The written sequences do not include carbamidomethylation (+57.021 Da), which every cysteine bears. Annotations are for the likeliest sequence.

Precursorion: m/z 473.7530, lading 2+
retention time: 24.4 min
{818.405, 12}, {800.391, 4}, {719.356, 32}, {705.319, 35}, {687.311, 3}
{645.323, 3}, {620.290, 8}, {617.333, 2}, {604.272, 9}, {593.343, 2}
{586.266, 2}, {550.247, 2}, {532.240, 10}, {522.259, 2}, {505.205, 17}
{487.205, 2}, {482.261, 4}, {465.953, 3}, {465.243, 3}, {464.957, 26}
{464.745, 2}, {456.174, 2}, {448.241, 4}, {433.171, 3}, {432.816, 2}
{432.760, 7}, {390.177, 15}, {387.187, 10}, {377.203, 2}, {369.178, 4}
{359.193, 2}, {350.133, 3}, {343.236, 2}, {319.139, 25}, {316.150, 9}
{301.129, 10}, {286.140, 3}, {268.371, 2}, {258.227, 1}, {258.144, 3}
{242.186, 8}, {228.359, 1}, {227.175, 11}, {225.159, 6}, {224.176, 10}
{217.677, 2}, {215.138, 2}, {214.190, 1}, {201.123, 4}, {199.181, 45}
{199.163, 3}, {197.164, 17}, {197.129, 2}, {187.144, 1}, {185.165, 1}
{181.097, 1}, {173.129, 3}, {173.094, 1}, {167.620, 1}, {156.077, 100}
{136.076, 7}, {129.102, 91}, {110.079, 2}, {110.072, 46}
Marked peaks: 156.077 y1 +H, 319.139 y2 +Y, 390.177 y3 +A, 505.205 y4 +D, 604.272 y5 +V, 705.319 y6 +T, 818.405 y7 +L, 242.186 b2 +KL, 343.236 b3 +T, 301.129 y2-18, 586.266 y5-18, 687.311 y6-18, 800.391 y7-18, 224.176 b2-18, 225.159 b2-17, 214.190 a2, 464.745 parent-18^2, 465.243 parent-17^2, 173.129 int. TV-28, 187.144 int. LT-28, 197.129 int. LT-18, 201.123 int. TV, 215.138 int. LT, 286.140 int. VDA, 316.150 int. TVD, 350.133 int. DAY, 387.187 int. TVDA, 110.072 imm(H), 136.076 imm(Y)
Rank 1: KLTVDAYH (99%)
Chemical formula: C43H67N11O13; Calculated mass: 945.4920 Da; Matched intensity: 54%; Organism: Homo sapiens; Residues the ladder does not order: none

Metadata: Sampled organism(s): Homo sapiens. Fragmented using HCD.